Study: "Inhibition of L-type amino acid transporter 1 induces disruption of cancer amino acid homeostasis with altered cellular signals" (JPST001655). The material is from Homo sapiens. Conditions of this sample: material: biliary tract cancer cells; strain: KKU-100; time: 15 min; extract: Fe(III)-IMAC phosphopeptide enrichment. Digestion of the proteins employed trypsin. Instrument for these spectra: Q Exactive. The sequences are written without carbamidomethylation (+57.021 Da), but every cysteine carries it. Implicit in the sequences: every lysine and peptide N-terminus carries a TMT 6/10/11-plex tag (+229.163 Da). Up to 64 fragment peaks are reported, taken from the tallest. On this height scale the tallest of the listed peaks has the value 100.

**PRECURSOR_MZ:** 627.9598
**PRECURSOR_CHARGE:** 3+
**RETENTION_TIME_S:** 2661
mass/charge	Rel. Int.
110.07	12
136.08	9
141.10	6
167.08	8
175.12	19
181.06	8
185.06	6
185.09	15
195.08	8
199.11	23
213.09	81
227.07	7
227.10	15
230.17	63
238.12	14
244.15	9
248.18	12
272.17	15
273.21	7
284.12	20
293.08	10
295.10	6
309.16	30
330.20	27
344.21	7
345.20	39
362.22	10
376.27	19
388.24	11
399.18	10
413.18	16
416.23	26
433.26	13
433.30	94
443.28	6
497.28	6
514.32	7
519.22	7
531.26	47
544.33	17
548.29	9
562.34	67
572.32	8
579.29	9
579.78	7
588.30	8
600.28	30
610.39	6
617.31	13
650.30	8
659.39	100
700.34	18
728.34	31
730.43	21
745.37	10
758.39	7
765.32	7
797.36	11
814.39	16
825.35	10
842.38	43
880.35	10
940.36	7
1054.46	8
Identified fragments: PD-CO internal (185.09), PE-CO internal (199.11), PD internal (213.09), PE internal (227.10), cleaved tag (230.17), PDA internal (284.12), y(4) 2+ (330.20), b(1) (345.20), y(1) (376.27), a(2) (388.24), b(2) (416.23), y(2) (433.30), b(3) (531.26), y(3)-H2O (544.33), y(3) (562.34), b(4)-H3PO4 (600.28), y(4) (659.39), b(5)-H3PO4 (728.34), y(5) (730.43), b(6)-H3PO4 (842.38), b(6) (940.36), b(8)-H3PO4 (1054.46)
Suggested sequence: DADS[+79.9663]QNPDAPEGK
Conf.: confident, 99%
Lower-ranked matches: -
Formula: C69[13C]8H123N18[15N]2O32P; Monoisotopic mass: 1880.8559 Da; Mass error: +0.9 ppm; Backbone bonds with an ion: 9 of 12; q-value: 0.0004; Protein match: Coatomer subunit alpha (COPA, P53621); Residues: 399-411; Species: Homo sapiens; Residues whose order the peaks leave open: S4-N6, P7-D8